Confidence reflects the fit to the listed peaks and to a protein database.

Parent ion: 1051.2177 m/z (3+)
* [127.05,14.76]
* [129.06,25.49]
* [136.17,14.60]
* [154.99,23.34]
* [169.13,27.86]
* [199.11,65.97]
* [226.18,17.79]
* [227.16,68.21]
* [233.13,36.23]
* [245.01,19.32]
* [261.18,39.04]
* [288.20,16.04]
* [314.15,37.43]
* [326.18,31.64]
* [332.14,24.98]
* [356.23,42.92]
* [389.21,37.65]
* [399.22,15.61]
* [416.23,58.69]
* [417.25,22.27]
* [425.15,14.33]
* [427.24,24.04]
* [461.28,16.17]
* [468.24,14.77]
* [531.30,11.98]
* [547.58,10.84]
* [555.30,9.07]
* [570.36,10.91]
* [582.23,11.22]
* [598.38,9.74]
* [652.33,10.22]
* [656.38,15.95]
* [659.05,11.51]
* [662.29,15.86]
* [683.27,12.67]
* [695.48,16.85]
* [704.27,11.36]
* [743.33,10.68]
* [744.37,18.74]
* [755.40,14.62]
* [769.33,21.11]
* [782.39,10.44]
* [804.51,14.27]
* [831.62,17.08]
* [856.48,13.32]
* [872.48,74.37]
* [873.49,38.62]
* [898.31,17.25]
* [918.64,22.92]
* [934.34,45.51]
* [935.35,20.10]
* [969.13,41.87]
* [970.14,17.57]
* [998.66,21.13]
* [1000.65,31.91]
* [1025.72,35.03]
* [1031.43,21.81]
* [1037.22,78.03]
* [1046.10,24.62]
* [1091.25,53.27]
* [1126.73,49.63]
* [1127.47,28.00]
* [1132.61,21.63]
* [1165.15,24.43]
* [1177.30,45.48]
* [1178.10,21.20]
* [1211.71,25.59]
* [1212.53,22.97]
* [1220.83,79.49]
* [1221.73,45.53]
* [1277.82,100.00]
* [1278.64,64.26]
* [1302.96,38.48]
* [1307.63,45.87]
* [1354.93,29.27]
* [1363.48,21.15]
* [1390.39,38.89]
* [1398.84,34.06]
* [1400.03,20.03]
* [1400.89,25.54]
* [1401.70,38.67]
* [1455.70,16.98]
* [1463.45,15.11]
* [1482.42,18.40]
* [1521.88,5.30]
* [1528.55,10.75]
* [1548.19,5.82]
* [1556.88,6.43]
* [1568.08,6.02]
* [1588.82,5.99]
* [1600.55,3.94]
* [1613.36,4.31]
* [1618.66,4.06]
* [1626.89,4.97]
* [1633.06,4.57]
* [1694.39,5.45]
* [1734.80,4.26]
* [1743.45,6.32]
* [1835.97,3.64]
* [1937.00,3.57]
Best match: LLEAK[Carbamyl]NSTAMLTTFNEVNMKPIMDLRK
How sure: 90%
Modifications: carbamylation on K5
Calculated monoisotopic mass: 3150.6239 Da
Error: +2.3 ppm
Matched intensity: 45%
Cleavages seen: 17 of 26
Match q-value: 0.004
Annotation: y1-H2O (129.06), a2 (199.11), b2 (227.16), b3 (356.23), y3-NH3 or a4 (399.22), y3 (416.23), y3 M+1 (417.25), b4 (427.24), y4 (531.30), a5 (570.36), b5 (598.38), b12^2 (659.05), y5 (662.29), b6-NH3 (695.48), b7-NH3 (782.39), y7 (872.48), y7 M+1 (873.49), y15^2 (918.64), y16^2 (969.13), y8 (1000.65), y17^2 (1025.72), y18^2 (1091.25), y19^2 (1126.73), y20^2 (1177.30), y21-H2O^2 (1211.71), y21^2 (1220.83), y22^2 (1277.82), y23^2 (1363.48), y24^2 (1398.84), y12-H2O (1455.70), y25^2 (1463.45), y14 (1734.80), y15 (1835.97), y16 (1937.00)

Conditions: The proteins underwent trypsin digestion. The peptide ions were fragmented by HCD; the mass spectrometer was Orbitrap Fusion. Fragment m/z values are accurate only to about 0.5.